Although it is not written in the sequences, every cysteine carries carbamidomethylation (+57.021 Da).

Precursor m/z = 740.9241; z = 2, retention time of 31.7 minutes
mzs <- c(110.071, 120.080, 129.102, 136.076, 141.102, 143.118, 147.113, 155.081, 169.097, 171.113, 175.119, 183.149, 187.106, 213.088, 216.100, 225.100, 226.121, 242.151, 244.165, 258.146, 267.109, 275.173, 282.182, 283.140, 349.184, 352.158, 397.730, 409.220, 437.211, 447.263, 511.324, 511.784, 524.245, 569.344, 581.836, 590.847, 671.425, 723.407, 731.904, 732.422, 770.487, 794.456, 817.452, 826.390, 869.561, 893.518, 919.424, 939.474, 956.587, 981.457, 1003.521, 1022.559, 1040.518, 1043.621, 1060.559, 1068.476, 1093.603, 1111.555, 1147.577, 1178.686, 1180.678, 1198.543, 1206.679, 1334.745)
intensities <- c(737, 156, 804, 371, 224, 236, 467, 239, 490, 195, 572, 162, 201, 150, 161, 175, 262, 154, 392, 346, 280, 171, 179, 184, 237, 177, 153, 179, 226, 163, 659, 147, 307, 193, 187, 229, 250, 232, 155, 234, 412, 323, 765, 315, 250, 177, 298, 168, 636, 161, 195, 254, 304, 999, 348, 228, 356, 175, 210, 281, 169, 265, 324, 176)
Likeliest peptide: RVAELPGAVEALQK
Probability: 0.99
Mods: none | Precursor error: -4.9 ppm | Explained intensity: 26% | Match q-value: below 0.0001 | Species: Bos taurus | Stretches of unproven order: R1-L5, P6-G7
Fragment assignments: y1-18 129.102, y1 147.113, y2-17 258.146, y2 275.173, b8^2 397.730, b9^2 447.263, b10^2 511.784, b5 569.344, b7 723.407, prec-17^2 732.422, b8 794.456, b9 893.518, b10 1022.559, b11 1093.603, a12 1178.686, b12 1206.679, b13 1334.745

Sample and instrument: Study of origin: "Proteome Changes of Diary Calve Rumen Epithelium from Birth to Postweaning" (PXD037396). The specimen is from Bos taurus. Sample details: strain: Holstein; material: rumen epithelium. Protein digestion was performed with trypsin. Acquisition details: instrument Q Exactive HF, fragmentation HCD.